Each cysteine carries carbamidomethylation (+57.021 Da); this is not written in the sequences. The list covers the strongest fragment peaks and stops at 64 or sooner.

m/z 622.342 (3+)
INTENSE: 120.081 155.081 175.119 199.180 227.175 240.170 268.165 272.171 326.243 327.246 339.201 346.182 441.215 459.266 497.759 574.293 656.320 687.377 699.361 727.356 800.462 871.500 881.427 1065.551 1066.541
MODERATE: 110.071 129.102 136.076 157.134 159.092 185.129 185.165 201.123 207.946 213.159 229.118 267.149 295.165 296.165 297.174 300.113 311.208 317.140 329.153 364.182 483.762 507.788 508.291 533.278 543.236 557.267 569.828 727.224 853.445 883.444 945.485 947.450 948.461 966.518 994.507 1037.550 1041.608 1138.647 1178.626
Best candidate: CRPELAPGLALIDLGNR (high)
PTMs: only the fixed ones
Formula: C80H137N25O24S
Calculated mass: 1863.9989 Da
Intensity explained: 74%
Cleavages seen: 13 of 16
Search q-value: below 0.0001
Neutral mass: 1864.004 Da
Ion assignments: int PG 155.08, int LA-CO 157.13, y(1)+ 175.12, int LA 185.13, int LI-CO 199.18, int ID-CO 201.12, int LI 227.18, int ID 229.12, int PGL 268.17, b(2)-NH3+ 300.11, b(2)+ 317.14, y(3)-NH3+ 329.15, int LAPG 339.20, y(3)+ 346.18, b(6)++ 364.18, b(8)++ 441.22, y(4)+ 459.27, b(9)++ 497.76, b(10)++ 533.28, b(4)+ 543.24, y(5)-NH3+ 557.27, y(11)++ 569.83, y(5)+ 574.29, b(5)+ 656.32, y(6)+ 687.38, a(6)+ 699.36, b(6)+ 727.36, y(7)+ 800.46, y(8)+ 871.50, b(8)+ 881.43, a(9)+ 966.52, b(9)+ 994.51, a(10)+ 1037.55, y(10)+ 1041.61, b(10)+ 1065.55, y(11)+ 1138.65, b(11)+ 1178.63

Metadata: For digestion, trypsin was used. MS/MS on Q Exactive, fragmentation by HCD.